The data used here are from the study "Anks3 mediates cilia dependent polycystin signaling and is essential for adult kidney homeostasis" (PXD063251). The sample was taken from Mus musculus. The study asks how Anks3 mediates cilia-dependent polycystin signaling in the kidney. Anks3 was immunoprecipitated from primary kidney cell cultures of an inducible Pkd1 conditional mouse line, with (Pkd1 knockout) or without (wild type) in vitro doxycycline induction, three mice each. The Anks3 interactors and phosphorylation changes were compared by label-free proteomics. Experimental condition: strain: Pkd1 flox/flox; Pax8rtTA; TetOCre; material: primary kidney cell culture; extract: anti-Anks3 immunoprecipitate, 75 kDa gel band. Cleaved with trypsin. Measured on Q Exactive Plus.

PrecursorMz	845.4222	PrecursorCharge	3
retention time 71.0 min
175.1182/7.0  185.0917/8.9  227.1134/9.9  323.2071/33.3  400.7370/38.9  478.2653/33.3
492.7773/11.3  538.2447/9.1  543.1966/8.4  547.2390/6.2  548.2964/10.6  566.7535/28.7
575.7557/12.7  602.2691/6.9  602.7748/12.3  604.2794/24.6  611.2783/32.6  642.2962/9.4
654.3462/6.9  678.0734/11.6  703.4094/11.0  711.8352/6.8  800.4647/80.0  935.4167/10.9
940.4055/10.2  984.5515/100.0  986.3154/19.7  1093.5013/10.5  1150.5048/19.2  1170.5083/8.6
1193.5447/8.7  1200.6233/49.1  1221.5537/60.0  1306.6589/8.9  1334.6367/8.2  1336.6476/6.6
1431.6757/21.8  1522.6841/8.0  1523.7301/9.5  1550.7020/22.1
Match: SRPYSAGTN[+0.9840]GTGAISEPSPPKPSFK
Chance of being right: 0.80
Competing matches: another sequence or form (0.20)
Ion assignments: 478.2653 y4, 703.4094 y6, 800.4647 y7, 400.7370 y7^2+, 984.5515 y9, 492.7773 y9^2+, 1200.6233 y11, 935.4167 b9, 1093.5013 b11, 547.2390 b11^2+, 1150.5048 b12, 575.7557 b12^2+, 1221.5537 b13, 611.2783 b13^2+, 1334.6367 b14, 1550.7020 b16, 548.2964 y10-18^2+, 227.1134 b2-17, 538.2447 b11-18^2+, 566.7535 b12-18^2+, 602.2691 b13-18^2+, 602.7748 b13-17^2+, 1193.5447 a13, 185.0917 PS internal, 323.2071 PPK internal